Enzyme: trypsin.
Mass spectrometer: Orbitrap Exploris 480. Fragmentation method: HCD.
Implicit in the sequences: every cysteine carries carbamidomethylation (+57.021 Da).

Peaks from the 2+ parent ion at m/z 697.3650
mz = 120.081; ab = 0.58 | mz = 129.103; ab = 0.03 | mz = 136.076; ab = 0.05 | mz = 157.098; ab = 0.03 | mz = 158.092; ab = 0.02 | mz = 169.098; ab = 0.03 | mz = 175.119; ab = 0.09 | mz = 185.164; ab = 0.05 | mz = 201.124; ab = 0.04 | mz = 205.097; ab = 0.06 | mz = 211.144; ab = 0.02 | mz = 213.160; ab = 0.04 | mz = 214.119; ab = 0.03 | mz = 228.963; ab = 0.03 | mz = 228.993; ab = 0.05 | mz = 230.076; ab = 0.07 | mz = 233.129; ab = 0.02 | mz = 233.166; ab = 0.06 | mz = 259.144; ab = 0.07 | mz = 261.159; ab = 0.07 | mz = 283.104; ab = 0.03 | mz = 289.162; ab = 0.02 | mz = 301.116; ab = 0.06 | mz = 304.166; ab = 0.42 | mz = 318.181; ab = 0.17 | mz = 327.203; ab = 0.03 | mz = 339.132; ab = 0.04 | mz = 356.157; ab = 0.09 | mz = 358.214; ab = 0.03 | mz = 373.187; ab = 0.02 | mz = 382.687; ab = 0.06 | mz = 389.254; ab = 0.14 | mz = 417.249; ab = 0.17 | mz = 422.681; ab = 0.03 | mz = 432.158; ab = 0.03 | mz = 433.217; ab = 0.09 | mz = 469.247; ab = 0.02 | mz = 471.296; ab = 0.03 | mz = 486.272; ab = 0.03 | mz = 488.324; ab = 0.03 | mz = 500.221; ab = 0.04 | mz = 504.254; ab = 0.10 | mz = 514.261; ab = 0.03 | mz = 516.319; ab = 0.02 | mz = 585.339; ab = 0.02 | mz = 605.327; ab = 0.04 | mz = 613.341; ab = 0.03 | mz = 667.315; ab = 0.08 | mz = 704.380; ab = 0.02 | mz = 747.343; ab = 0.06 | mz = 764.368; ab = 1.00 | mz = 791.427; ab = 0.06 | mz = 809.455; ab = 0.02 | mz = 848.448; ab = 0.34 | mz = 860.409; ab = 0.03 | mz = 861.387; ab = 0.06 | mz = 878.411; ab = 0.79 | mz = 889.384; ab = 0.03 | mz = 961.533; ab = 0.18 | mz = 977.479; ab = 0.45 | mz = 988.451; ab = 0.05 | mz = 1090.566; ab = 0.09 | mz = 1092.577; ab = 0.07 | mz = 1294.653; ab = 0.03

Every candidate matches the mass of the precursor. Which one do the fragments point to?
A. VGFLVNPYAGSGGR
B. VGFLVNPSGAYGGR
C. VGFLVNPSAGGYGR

A. Matches among the b and y ions: 15 for A, 13 for B and 12 for C.

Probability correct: 0.99
Peak assignments:
120.081 immonium F
129.103 a2
136.076 immonium Y
157.098 b2
158.092 y1-NH3
175.119 y1
185.164 int(LV-CO)
205.097 int(GF)
213.160 int(LV)
214.119 int(VN)
233.166 int(FL-CO)
261.159 int(FL)
289.162 y3
304.166 b3
318.181 int(GFL)
327.203 int(LVN)
382.687 y8++
389.254 a4
417.249 b4
433.217 y5
488.324 a5
504.254 y6
516.319 b5
613.341 b6-NH3
667.315 y7
747.343 y8-NH3
764.368 y8
860.409 y9-H2O
861.387 y9-NH3
878.411 y9
977.479 y10
1090.566 y11
1294.653 y13